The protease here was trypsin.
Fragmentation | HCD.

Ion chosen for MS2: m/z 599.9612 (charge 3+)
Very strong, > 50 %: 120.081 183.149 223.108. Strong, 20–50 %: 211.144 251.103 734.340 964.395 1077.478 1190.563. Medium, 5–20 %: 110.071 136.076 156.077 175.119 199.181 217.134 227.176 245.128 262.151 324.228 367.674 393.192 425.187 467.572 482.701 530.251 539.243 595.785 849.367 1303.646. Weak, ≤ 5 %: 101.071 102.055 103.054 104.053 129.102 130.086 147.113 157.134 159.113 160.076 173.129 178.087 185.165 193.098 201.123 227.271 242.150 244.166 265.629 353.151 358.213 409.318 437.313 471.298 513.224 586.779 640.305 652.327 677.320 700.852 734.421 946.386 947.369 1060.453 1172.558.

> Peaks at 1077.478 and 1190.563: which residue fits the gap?
Observed difference: 113.085. Matching residue: leucine or isoleucine (L/I). Residue mass: 113.084.

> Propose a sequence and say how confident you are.
1) SYFPILIDDGFHMSR [99%]

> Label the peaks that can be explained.
- 104.053: immonium M
- 110.071: immonium H
- 120.081: immonium F
- 136.076: immonium Y
- 175.119: y(1)
- 183.149: internal PI-CO
- 199.181: internal IL-CO
- 211.144: internal PI
- 217.134: internal FP-CO
- 223.108: a(2)
- 227.176: internal IL
- 245.128: internal FP
- 251.103: b(2)
- 262.151: y(2)
- 265.629: y(4)++
- 324.228: internal PIL
- 358.213: internal FPI
- 367.674: y(6)++
- 393.192: y(3)
- 425.187: y(7)++
- 437.313: internal PILI
- 467.572: y(12)+++
- 471.298: internal FPIL
- 482.701: y(8)++
- 513.224: y(4)-NH3
- 530.251: y(4)
- 539.243: y(9)++
- 586.779: y(10)-H2O++
- 595.785: y(10)++
- 652.327: y(11)++
- 677.320: y(5)
- 700.852: y(12)++
- 734.340: y(6)
- 849.367: y(7)
- 946.386: y(8)-H2O
- 947.369: y(8)-NH3
- 964.395: y(8)
- 1060.453: y(9)-NH3
- 1077.478: y(9)
- 1172.558: y(10)-H2O
- 1190.563: y(10)
- 1303.646: y(11)